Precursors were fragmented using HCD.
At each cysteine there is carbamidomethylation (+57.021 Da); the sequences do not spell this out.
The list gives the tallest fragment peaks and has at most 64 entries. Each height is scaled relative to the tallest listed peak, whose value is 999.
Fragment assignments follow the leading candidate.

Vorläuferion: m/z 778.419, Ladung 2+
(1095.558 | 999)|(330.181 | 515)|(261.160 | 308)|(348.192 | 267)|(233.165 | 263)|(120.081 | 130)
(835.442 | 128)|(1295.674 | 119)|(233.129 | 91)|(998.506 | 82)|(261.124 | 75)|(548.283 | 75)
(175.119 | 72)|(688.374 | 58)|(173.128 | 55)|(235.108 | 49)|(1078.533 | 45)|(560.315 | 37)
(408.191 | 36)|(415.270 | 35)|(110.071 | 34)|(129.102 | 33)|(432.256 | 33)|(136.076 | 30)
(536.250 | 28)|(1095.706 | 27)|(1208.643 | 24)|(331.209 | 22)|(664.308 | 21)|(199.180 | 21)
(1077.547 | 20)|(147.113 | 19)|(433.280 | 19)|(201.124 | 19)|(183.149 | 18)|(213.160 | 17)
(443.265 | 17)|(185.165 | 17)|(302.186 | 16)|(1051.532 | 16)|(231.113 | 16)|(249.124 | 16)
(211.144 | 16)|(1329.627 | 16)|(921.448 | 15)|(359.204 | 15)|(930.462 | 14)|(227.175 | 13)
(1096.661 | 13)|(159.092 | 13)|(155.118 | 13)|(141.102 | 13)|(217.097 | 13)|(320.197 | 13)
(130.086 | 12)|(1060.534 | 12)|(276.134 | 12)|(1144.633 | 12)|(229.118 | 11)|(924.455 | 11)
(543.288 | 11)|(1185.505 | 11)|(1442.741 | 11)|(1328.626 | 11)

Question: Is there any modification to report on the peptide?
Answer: No, nothing to report.

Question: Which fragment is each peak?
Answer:
y9 1095.558
b3-H2O 330.181
b2 261.160
b3 348.192
a2 233.165
F immonium 120.081
y7 835.442
y11 1295.674
PY-CO internal 233.129
y8 998.506
PY internal 261.124
y9^2 548.283
y1 175.119
y6 688.374
SI-CO internal 173.128
FS internal 235.108
y9-NH3 1078.533
y5 560.315
PYF internal 408.191
y4 432.256
Y immonium 136.076
PYFQ internal 536.250
y10 1208.643
y3 331.209
PYFQQ internal 664.308
y9-H2O 1077.547
SI internal 201.124
IP-CO internal 183.149
b4-H2O 443.265
IP internal 211.144
FS-H2O internal 217.097
a3 320.197
FQ internal 276.134
y5-NH3 543.288
y12 1442.741

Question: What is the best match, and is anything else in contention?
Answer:
1. IFSIPYFQQTGVR (prob. 0.99)

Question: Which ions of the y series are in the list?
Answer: y1, y3, y4, y5, y6, y7, y8, y9, y10, y11 and y12.

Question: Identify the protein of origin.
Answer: Phosphoglucomutase-1 (PGM1, P36871), residues 317 to 329.

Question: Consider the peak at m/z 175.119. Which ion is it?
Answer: It is y1 at m/z 175.119: the last residue (R), charge 1+.

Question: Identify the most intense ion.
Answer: The annotation at m/z 1095.558 is y9, which stands for the last 9 residues (PYFQQTGVR), charge 1+.